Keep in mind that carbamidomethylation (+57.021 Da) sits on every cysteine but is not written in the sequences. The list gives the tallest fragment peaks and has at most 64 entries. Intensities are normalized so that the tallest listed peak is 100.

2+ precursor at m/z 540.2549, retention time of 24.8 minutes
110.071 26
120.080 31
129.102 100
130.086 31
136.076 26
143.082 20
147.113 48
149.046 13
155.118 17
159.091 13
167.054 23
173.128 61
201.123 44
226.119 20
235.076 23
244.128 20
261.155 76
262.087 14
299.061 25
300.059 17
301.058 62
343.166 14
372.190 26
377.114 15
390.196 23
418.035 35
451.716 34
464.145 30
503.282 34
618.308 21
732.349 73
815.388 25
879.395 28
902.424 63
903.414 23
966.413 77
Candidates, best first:
  LSM(+15.99)NDLENK - 99%
Modifications: oxidation on M3 | Molecular formula: C43H74N12O18S | Mass error: -1.1 ppm | Explained intensity: 68% | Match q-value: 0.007 | Protein: Ring-infected erythrocyte surface antigen (PF3D7_0102200, Q8I0U6) | Protein positions: 632-640
Fragment assignments: 129.102: y(1)-H2O; 130.086: y(1)-NH3; 147.113: y(1); 173.128: a(2); 201.123: b(2); 235.076: SM(+15.99) internal; 244.128: y(2)-NH3; 261.155: y(2); 262.087: M(+15.99)N internal; 372.190: y(3)-H2O; 377.114: M(+15.99)ND internal; 390.196: y(3); 464.145: SM(+15.99)ND internal; 503.282: y(4); 618.308: y(5); 732.349: y(6); 815.388: y(7)-CH4SO; 879.395: y(7); 902.424: y(8)-CH4SO; 966.413: y(8)

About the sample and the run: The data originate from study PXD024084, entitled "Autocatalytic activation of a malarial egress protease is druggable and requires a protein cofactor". The sample comes from Plasmodium falciparum 3D7. Sample conditions: material: schizonts (in human erythrocytes); extract: anti-HA immunoprecipitate, SDS-PAGE gel band; fraction: gel band D. Protein cleavage by trypsin. The mass spectrometer used was Orbitrap Fusion Lumos, with HCD as the fragmentation method.